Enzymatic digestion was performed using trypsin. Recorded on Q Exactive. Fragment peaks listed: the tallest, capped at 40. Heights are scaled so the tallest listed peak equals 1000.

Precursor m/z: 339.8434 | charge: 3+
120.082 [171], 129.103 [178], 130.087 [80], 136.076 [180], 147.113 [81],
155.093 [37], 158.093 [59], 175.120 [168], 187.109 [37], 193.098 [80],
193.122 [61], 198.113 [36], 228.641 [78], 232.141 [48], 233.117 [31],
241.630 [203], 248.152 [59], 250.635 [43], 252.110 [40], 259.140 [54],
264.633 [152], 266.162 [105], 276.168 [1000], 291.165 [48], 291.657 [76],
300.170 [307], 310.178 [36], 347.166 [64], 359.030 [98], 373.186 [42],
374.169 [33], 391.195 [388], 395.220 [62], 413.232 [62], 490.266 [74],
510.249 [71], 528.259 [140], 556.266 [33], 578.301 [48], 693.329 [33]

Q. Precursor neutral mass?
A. It is 1016.508 Da, since (m/z − 1.00728) × 3 gives that value.

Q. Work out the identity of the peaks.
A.
- 120.082: imm(F)
- 158.093: y1-NH3
- 175.120: y1
- 198.113: b3-H2O^2+
- 248.152: b2-H2O
- 259.140: y2-NH3
- 264.633: b4^2+
- 266.162: b2
- 276.168: y2
- 373.186: y3-H2O
- 374.169: y3-NH3
- 391.195: y3
- 395.220: b3-H2O
- 413.232: b3
- 490.266: y4
- 510.249: b4-H2O
- 528.259: b4

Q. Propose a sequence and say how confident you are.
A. {"HKFDVDTR": 0.99}

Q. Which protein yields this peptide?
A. T-complex protein 1 subunit zeta 1 (CCT6A, Q9M888), residues 201 to 208; number of other genes with the same peptide: 4.